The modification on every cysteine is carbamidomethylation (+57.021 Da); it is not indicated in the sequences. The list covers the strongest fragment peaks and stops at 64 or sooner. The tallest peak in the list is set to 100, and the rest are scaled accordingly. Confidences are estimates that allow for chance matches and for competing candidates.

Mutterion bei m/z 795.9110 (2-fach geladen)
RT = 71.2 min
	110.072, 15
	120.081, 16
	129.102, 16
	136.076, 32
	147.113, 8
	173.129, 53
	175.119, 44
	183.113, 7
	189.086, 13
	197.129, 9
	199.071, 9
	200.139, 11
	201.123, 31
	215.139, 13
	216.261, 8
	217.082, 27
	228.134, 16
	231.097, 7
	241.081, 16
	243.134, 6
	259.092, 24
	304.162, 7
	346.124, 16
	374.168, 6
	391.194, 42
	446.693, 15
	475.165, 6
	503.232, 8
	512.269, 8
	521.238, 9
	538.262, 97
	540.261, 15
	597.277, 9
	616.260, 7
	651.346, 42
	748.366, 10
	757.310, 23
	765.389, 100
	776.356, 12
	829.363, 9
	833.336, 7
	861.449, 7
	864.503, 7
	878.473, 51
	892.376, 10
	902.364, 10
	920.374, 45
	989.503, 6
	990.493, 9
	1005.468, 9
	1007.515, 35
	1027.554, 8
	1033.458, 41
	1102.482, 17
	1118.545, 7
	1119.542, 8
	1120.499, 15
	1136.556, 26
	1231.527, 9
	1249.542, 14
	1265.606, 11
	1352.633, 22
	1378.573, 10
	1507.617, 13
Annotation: 175.12 [y1+ +R], 864.50 [y7+], 1027.55 [y8+ +Y], 243.13 [b2+ +EL], 651.35 [b11++], 215.14 [a2+], 120.08 [Imm-F], 136.08 [Imm-Y]
Peptide: ELSSFYFSIVKDR
Confidence: strong
Molecular formula: C74H111N17O22
Error: -0.9 ppm
Intensity explained: 14%
Bond coverage: 5 of 12
From protein: Isoleucine--tRNA ligase, mitochondrial (Iars2, Q8BIJ6)
Order not fixed by the main ion series: E1-L2, S3-F5, F7-K11
Apparently also in the isolation window: TVMAHGCYLSEEELNIFSER, charge 3, m/z 795.70; its peaks: 201.12 [b2+], 304.16 [y2+], 391.19 [y3+], 538.26 [y4+], 540.26 [b5+], 597.28 [b6+], 757.31 [b7+], 765.39 [y6+], 878.47 [y7+], 920.37 [b8+], 1007.52 [y8+], 1033.46 [b9+], 1120.50 [b10+], 1136.56 [y9+], 1249.54 [b11+], 1265.61 [y10+], 1352.63 [y11+], 1378.57 [b12+], 1507.62 [b13+]

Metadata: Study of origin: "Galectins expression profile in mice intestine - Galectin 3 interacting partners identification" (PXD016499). Sample from Mus musculus. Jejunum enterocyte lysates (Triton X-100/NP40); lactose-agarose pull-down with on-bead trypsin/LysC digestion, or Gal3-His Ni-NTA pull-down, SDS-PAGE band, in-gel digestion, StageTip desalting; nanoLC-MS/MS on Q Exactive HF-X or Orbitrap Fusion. Experimental condition: strain: C57BL/6; material: jejunum enterocytes. The protease here was trypsin. Fragment ions were generated by HCD.